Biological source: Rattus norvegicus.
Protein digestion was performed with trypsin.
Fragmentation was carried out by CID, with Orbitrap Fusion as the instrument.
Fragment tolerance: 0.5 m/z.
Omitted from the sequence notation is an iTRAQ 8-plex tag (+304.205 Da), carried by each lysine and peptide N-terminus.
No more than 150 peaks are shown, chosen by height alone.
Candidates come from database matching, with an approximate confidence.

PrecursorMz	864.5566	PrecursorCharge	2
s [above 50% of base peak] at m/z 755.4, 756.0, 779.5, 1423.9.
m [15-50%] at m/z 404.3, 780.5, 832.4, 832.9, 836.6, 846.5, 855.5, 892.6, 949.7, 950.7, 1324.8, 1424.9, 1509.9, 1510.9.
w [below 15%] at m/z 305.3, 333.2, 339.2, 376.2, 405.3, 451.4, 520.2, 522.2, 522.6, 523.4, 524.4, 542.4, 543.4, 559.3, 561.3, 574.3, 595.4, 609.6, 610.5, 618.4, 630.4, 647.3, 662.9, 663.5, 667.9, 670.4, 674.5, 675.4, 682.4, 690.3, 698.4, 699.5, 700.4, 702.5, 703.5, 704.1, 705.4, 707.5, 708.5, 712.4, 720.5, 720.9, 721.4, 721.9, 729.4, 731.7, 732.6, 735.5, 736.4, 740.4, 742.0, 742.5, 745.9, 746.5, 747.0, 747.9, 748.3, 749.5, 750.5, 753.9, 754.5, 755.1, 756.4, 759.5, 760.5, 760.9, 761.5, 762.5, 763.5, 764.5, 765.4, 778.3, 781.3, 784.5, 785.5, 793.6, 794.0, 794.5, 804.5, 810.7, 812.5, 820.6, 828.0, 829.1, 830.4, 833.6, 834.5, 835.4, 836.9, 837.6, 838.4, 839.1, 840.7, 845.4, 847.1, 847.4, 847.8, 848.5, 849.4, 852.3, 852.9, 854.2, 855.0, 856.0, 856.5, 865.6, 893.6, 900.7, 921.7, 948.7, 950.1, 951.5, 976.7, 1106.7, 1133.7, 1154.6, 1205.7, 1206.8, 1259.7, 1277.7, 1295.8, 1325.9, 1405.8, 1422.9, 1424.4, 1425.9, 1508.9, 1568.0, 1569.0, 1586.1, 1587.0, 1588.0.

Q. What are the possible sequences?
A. {"VKLPSGSK": 0.95}

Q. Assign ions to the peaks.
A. b1+ 404.3; b1+ isotope 405.3; y1+ 451.4; y3+ 595.4; y7++ 662.9; y4+ 682.4; y5+ 779.5; y5+ isotope 780.5; b2+ 836.6; p-H2O++ 855.5; y6+ 892.6; y6+ isotope 893.6; a3+ 921.7; b3+ 949.7; b5+ 1133.7; b7+ 1277.7; y7+ 1324.8; y7+ isotope 1325.9